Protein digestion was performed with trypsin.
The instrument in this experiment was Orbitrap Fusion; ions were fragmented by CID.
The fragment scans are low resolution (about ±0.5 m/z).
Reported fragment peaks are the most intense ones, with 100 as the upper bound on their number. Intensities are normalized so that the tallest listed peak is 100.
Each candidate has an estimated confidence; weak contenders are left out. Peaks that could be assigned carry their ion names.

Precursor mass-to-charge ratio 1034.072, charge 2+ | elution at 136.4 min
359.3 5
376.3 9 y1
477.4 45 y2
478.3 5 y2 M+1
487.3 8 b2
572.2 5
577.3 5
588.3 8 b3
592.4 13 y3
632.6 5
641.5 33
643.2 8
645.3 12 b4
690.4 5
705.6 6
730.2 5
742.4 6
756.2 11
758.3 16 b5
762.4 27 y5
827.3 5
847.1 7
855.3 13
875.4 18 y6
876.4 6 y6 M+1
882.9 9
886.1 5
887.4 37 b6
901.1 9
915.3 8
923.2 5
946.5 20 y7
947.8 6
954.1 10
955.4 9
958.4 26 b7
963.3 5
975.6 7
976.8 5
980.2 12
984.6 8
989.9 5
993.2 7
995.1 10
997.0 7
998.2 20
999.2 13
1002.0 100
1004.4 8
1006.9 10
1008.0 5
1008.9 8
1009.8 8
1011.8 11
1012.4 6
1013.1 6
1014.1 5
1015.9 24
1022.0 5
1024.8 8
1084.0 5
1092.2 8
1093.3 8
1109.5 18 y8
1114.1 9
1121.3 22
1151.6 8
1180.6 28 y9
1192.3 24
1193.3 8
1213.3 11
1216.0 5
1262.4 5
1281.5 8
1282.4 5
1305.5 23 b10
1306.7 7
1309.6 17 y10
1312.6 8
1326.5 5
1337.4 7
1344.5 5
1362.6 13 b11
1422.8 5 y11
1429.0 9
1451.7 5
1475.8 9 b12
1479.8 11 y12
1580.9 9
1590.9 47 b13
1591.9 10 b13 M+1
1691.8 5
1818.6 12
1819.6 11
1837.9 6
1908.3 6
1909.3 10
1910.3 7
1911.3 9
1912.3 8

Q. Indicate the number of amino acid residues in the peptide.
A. Peptide length = 15 residues.

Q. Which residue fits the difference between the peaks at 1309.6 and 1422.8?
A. Gap: 113.2 | Match: leucine or isoleucine (L/I) | Residue mass: 113.1

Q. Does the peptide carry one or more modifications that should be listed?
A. Yes. The peptide carries the following: a TMT 6/10/11-plex tag on the N-terminus and a TMT 6/10/11-plex tag on K15.

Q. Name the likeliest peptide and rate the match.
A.
  (tmt)-EQTGLEAYALGLDTK(tmt), almost certain, 99%

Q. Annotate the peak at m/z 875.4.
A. The ion at m/z 875.4 is y6, corresponding to the last 6 residues (LGLDTK), charge 1+.